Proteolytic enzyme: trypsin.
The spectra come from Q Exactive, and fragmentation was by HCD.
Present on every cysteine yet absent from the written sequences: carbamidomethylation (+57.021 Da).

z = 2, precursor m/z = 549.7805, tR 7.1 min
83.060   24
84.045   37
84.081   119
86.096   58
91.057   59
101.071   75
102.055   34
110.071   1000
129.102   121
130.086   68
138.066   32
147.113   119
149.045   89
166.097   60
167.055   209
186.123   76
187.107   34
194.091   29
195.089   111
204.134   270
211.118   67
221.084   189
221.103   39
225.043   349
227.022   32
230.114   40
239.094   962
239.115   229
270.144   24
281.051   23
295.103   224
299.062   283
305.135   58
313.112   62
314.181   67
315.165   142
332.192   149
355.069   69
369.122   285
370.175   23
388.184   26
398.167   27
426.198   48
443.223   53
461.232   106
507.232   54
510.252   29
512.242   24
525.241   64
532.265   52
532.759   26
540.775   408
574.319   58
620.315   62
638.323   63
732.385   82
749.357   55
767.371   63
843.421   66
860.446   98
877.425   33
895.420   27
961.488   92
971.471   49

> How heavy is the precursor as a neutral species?
Computed: 1097.546 Da. Method: (m/z − 1.00728) × 2.

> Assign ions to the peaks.
- 84.045: E-H2O immonium
- 84.081: K-NH3 immonium
- 86.096: L/I immonium
- 101.071: Q immonium
- 102.055: E immonium
- 110.071: H immonium
- 129.102: y1-H2O
- 130.086: y1-NH3
- 147.113: y1
- 186.123: y2-H2O
- 187.107: y2-NH3
- 204.134: y2
- 211.118: a2
- 221.103: b2-H2O
- 230.114: internal TQ
- 239.115: b2
- 314.181: y6-H2O^2
- 315.165: y3-NH3
- 332.192: y3
- 388.184: internal TQSA
- 443.223: y4-H2O
- 461.232: y4
- 507.232: b5-H2O
- 525.241: b5
- 540.775: prec-H2O^2
- 574.319: y5
- 620.315: b6-H2O
- 638.323: b6
- 732.385: y7
- 749.357: b7-H2O
- 767.371: b7
- 843.421: y8-NH3
- 860.446: y8
- 877.425: b8-H2O
- 895.420: b8
- 961.488: y9

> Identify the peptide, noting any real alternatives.
HTQSAIEQGK 0.99

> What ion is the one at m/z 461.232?
What appears at m/z 461.232 is y4, namely the last 4 residues (EQGK), charge 1+.

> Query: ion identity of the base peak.
Identity of m/z 110.071: H immonium - the immonium ion of histidine.

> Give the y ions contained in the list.
y1, y2, y3, y4, y5, y7, y8 and y9.